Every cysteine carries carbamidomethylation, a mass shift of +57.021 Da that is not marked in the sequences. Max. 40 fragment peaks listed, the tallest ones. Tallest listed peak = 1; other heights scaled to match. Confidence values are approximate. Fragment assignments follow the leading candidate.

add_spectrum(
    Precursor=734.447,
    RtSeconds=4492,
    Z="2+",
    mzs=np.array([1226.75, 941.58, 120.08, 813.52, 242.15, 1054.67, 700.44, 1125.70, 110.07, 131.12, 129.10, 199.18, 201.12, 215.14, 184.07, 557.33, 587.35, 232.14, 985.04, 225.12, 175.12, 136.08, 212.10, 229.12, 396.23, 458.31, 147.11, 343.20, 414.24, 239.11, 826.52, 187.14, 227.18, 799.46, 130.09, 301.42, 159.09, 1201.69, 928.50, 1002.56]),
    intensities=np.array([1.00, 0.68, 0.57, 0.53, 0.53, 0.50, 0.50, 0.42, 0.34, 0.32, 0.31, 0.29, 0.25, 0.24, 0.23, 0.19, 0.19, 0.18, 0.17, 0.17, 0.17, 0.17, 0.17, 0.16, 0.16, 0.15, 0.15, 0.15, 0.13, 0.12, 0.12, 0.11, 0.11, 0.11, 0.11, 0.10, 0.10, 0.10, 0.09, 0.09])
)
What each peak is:
175.12 → y_1
232.14 → y_2
458.31 → y_4
587.35 → y_5
700.44 → y_6
813.52 → y_7
941.58 → y_8
1054.67 → y_9
1125.70 → y_10
1226.75 → y_11
242.15 → b_2
343.20 → b_3
414.24 → b_4
225.12 → b_2-NH3
396.23 → b_4-H2O
199.18 → internal II-CO
227.18 → internal II
Possible sequences:
  LQTALQIIELLGR (confident, 99%)
Modified residues: none | Molecular formula: C66H118N18O19 | Share of listed intensity explained: 58% | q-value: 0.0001 | Protein's organism: Danio rerio | Neutral mass: 1466.879 Da | Residues whose order the peaks leave open: L1-Q2

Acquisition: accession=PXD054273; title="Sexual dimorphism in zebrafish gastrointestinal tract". Sample organism: Danio rerio. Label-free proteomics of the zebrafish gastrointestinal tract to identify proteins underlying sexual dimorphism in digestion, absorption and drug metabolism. Digested with trypsin. MS/MS on Q Exactive HF, fragmentation by HCD.